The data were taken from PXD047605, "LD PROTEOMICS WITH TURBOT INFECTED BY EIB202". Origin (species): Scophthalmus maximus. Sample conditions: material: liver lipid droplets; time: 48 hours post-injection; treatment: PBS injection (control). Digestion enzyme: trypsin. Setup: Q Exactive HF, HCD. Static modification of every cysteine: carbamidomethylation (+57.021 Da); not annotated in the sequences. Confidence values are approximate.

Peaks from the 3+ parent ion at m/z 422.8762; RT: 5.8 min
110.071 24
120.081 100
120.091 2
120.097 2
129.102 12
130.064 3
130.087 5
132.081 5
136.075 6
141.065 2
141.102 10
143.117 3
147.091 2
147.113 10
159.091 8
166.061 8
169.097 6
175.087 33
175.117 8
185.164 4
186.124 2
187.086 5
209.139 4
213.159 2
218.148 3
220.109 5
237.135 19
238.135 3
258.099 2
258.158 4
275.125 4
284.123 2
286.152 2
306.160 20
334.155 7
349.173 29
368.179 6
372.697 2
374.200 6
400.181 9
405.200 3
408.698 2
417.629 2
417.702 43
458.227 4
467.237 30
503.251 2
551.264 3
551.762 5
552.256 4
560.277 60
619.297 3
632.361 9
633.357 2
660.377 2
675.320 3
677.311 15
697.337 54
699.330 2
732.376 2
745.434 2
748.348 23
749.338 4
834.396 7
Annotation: 110.07 (imm H), 120.08 (imm F), 159.09 (imm W), 175.12 (y1+), 209.14 (int(VH-CO)), 237.14 (int(VH)), 275.13 (int(HH)), 286.15 (y2-NH3+), 306.16 (a2+), 334.16 (b2+), 349.17 (y6++), 408.70 (y7-H2O++), 417.70 (y7++), 458.23 (y8-H2O++), 467.24 (y8++), 503.25 (y4+), 551.26 (y9-H2O++), 551.76 (y9-NH3++), 560.28 (y5+), 697.34 (y6+), 834.40 (y7+)
Proposed sequence: FWVHHGEAQR, firm, 99%
Mods: none; Molecular formula: C58H79N19O14; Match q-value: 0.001; Precursor neutral mass: 1265.607 Da; Termini: one end was not made by the enzyme; Order not fixed by the main ion series: F1-W2, E7-Q9